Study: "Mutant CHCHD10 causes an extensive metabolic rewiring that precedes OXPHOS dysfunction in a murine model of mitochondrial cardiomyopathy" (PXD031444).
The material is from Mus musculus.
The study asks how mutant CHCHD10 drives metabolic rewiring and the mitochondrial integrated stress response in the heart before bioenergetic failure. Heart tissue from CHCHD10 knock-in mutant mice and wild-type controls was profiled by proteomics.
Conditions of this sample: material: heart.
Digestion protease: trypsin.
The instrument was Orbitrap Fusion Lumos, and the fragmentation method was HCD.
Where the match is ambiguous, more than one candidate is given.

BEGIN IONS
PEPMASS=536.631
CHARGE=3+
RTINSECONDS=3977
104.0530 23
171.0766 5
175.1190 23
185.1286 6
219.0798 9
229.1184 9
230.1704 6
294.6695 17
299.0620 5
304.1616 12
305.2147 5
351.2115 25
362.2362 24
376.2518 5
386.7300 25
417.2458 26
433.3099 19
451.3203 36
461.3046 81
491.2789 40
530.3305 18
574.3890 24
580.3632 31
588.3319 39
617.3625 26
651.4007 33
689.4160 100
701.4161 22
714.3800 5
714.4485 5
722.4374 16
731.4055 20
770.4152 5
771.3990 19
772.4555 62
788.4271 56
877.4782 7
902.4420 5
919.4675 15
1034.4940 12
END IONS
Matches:
#1 (tmtpro)-GVIDMGNSLIER, very high
Explained intensity: 58% | Bond coverage: 11 of 11 | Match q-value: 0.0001 | Source protein: Spectrin alpha chain, non-erythrocytic 1 (Sptan1, P16546) | Measured neutral mass: 1606.871 Da | Order not fixed by the main ion series: none
Interpreted peaks:
| m/z | ion |
|---|---|
| 175.1190 | y1 |
| 304.1616 | y2 |
| 417.2458 | y3 |
| 530.3305 | y4 |
| 617.3625 | y5 |
| 731.4055 | y6 |
| 788.4271 | y7 |
| 919.4675 | y8 |
| 1034.4940 | y9 |
| 362.2362 | b1 |
| 461.3046 | b2 |
| 574.3890 | b3 |
| 689.4160 | b4 |
| 877.4782 | b6 |
| 714.3800 | y6-NH3 |
| 770.4152 | y7-H2O |
| 771.3990 | y7-NH3 |
| 902.4420 | y8-NH3 |
| 433.3099 | a2 |
| 229.1184 | int(ID) |
| 104.0530 | immonium M |
| 305.2147 | intact tag |